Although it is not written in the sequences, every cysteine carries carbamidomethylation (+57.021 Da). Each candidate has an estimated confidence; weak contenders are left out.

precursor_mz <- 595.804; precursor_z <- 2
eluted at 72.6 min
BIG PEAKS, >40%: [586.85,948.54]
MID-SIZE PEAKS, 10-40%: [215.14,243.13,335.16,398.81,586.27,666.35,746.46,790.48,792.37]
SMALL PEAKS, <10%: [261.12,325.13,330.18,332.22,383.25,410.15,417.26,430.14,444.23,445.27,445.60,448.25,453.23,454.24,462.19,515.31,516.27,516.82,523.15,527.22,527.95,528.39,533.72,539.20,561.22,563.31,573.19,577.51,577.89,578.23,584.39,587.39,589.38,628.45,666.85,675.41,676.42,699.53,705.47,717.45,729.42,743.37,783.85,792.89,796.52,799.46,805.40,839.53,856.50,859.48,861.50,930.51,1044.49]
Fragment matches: 335.16 y3 | 448.25 y4 | 675.41 y6 | 790.48 y7 | 861.50 y8 | 948.54 y9 | 243.13 b2 | 330.18 b3 | 743.37 b7 | 856.50 b8 | 1044.49 b10 | 261.12 y2-NH3 | 930.51 y9-H2O | 383.25 b4-H2O | 215.14 a2 | 586.85 p-H2O^2
Possible identities:
1. LESADNLIGMK | high
PTMs: none | Chemical formula: C50H87N13O18S | Theoretical neutral mass: 1189.6013 Da | Explained intensity: 55% | Measured neutral mass: 1189.593 Da | Residues whose order the peaks leave open: L1-E2, N6-L7, G9-M10

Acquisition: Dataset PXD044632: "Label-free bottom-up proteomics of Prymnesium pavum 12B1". Taxonomy: Prymnesium parvum. Sample details: strain: 12B1; material: lyophilized cell pellet; extract: tryptic peptides (urea/SDS lysate). The enzyme used for digestion was trypsin. MS2 spectra: CID, acquired on Orbitrap Fusion. Fragment masses are of low resolution, good to about 0.5 m/z.